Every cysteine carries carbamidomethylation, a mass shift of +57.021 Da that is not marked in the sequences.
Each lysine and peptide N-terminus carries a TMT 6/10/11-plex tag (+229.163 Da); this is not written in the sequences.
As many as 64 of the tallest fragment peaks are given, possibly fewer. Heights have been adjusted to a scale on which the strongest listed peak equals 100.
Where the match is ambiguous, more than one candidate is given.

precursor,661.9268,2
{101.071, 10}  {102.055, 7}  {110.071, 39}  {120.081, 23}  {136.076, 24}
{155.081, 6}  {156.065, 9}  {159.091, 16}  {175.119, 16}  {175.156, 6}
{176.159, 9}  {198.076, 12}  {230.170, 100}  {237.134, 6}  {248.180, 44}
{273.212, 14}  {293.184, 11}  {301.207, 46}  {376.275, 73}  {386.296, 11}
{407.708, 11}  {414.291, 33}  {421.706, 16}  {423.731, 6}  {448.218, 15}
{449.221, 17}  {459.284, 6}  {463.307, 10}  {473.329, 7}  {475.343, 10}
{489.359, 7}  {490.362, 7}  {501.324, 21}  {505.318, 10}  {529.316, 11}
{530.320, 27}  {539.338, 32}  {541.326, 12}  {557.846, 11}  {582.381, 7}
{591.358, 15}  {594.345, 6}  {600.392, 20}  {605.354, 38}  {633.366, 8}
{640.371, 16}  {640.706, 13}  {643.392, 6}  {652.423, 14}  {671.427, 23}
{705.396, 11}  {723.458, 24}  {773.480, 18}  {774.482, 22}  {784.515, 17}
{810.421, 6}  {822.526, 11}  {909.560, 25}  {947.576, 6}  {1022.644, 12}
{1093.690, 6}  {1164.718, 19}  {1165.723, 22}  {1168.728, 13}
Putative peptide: AISVAIYK
How sure: 0.99
Next best: none close
PTMs: only the fixed ones
Elemental formula: C57[13C]8H109N11[15N]2O15
Monoisotopic mass: 1321.8375 Da
Share of listed intensity explained: 46%
From protein: AAA family ATPase (DQK91_01660, A0A6P1ZLI4)
Position in protein: 74-81
Annotation:
mz,ion
230.170,whole tag
376.275,y1
301.207,b1
414.291,b2
539.338,y2
909.560,y6
136.076,imm. Y
723.458,y4
671.427,b5
501.324,b3
600.392,b4
784.515,b6
652.423,y3
273.212,a1
1022.644,y7
386.296,a2
822.526,y5
473.329,a3
582.381,b4-18
947.576,b7

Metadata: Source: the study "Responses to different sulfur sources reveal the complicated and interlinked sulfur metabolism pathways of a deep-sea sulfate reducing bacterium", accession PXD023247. The sample is from Oceanidesulfovibrio marinus. Sample conditions: run type: fraction series; strain: CS1; material: cells. Enzyme used for proteolysis: trypsin. The fragmentation method was HCD, and the measurements were made on Q Exactive Plus.